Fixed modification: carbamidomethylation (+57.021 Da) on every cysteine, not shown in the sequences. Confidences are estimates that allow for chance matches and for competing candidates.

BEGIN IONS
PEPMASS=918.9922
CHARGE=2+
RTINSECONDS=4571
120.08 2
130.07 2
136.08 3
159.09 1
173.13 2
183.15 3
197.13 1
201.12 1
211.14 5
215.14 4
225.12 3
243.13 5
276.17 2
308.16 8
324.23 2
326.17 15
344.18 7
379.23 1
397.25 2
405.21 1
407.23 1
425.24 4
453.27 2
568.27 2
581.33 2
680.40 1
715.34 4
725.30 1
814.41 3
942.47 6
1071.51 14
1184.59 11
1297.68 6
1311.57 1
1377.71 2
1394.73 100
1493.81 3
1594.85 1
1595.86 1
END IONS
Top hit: ELTVPLIEQVFYETR
Conf.: almost certain
Modified residues: none | Molecular formula: C85H133N19O26 | Mass error: +1.6 ppm | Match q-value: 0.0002 | Measured neutral mass: 1835.970 Da | Peptide ends: one end was not made by the enzyme
Annotated peaks:
276.17 y2
405.21 y3
568.27 y4
715.34 y5
814.41 y6
942.47 y7
1071.51 y8
1184.59 y9
1297.68 y10
1394.73 y11
1493.81 y12
1594.85 y13
243.13 b2
344.18 b3
1377.71 y11-NH3
225.12 b2-H2O
326.17 b3-H2O
425.24 b4-H2O
215.14 a2
173.13 int. TV-CO
183.15 int. PL-CO
197.13 int. VP
201.12 int. TV
211.14 int. PL
324.23 int. PLI
453.27 int. PLIE
581.33 int. PLIEQ
680.40 int. PLIEQV
120.08 Imm-F
136.08 Imm-Y
1595.86 y13 M+1

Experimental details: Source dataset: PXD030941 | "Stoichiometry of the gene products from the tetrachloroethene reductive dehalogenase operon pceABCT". Enzyme: trypsin. Measurements were performed with Orbitrap Exploris 480 as the instrument.